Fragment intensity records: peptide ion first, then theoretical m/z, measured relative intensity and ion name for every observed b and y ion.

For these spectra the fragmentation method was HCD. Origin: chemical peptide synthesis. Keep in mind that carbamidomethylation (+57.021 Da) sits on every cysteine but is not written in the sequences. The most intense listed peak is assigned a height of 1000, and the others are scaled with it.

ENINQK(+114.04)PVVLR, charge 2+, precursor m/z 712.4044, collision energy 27
Peak: 175.119 / 170 "y1"
Peak: 244.093 / 230 "b2"
Peak: 288.203 / 210 "y2"
Peak: 357.177 / 60 "b3"
Peak: 387.271 / 130 "y3"
Peak: 534.320 / 130 "y8^2"
Peak: 583.393 / 1000 "y5"
Peak: 590.862 / 100 "y9^2"
Peak: 599.278 / 90 "b5"
Peak: 825.531 / 280 "y6"
Peak: 841.416 / 110 "b6"
Peak: 953.589 / 230 "y7"
Peak: 1067.632 / 430 "y8"

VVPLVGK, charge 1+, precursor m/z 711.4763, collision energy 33
Peak: 147.113 / 30 "y1"
Peak: 199.144 / 50 "b2"
Peak: 204.134 / 120 "y2"
Peak: 296.197 / 90 "b3"
Peak: 303.203 / 340 "y3"
Peak: 409.281 / 150 "b4"
Peak: 416.287 / 50 "y4"
Peak: 508.349 / 50 "b5"
Peak: 513.340 / 1000 "y5"
Peak: 565.371 / 10 "b6"
Peak: 612.408 / 40 "y6"

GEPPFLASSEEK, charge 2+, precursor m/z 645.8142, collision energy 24
Peak: 187.071 / 20 "b2"
Peak: 504.256 / 10 "y9^2"
Peak: 552.782 / 1000 "y10^2"
Peak: 650.299 / 10 "y6"
Peak: 1007.504 / 40 "y9"
Peak: 1104.557 / 30 "y10"